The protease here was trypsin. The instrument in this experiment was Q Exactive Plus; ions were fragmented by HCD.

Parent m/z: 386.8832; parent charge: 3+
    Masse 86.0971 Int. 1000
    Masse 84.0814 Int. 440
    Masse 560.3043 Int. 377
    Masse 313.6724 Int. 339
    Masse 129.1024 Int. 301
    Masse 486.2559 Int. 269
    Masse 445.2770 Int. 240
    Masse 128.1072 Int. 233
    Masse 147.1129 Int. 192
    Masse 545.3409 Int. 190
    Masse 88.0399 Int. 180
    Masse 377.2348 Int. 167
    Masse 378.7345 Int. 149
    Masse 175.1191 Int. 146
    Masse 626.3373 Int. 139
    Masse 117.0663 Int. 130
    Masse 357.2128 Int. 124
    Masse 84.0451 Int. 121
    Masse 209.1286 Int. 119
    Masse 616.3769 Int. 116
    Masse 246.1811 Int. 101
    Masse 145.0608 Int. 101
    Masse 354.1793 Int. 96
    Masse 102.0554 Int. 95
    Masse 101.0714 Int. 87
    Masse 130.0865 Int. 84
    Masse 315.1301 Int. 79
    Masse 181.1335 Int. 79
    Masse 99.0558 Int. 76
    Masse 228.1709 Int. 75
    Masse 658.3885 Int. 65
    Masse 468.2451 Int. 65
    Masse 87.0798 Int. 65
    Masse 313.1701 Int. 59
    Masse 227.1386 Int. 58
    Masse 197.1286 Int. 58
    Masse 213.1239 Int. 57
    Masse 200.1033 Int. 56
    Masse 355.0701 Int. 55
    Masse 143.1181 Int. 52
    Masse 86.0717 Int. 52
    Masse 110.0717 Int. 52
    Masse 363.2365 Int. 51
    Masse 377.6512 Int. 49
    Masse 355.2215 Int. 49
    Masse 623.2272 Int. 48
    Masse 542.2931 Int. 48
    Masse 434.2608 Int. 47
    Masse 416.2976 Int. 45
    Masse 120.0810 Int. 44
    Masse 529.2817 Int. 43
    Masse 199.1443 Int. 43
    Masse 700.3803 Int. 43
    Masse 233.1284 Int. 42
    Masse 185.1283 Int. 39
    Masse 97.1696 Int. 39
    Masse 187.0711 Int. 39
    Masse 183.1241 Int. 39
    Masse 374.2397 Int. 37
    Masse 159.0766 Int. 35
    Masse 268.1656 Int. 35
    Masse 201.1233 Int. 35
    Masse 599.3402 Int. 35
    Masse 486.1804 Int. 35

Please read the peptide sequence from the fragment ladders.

The precursor sits at m/z 386.8832 with charge 3+, so the neutral mass is 1157.628 Da.

Reading from the C-terminal end, the y series starts at water plus a proton (19.018):
y1 147.1129: +128.0951 = K
y2 246.1811: +99.0682 = V
y3 374.2397: +128.0586 = Q
y4 445.2770: +71.0373 = A
y5 560.3043: +115.0273 = D
From the final y ion to the full peptide (MH+): 598.33 = a gap, left open

b series, reading in from the N-terminus, initial value a proton (1.007):
b2 228.1709: +227.1636 = tentatively K + V, order unknown
b3 357.2128: +129.0419 = E
b4 486.2559: +129.0431 = E
b5 599.3402: +113.0843 = L/I

What the steps support is <227.1636>EELDAQVK; they leave the rest open. Each L may be isoleucine.

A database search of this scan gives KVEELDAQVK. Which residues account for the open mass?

The gap of 227.1636 is KV, calculated 227.163.
Total: 1157.629 Da calculated, 1157.628 Da from the precursor.

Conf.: confident, 99%
Explained peaks:
Imm-E-H2O	84.0451
Imm-K-NH3	84.0814
Imm-L/I	86.0971
Imm-D	88.0399
Imm-Q	101.0714
Imm-E	102.0554
y_1-H2O	129.1024
y_1-NH3	130.0865
y_1	147.1129
b_2	228.1709
y_2	246.1811
int(DAQ)	315.1301
b_3	357.2128
y_3	374.2397
y_4	445.2770
b_4-H2O	468.2451
b_4	486.2559
y_5-H2O	542.2931
y_5	560.3043
b_5	599.3402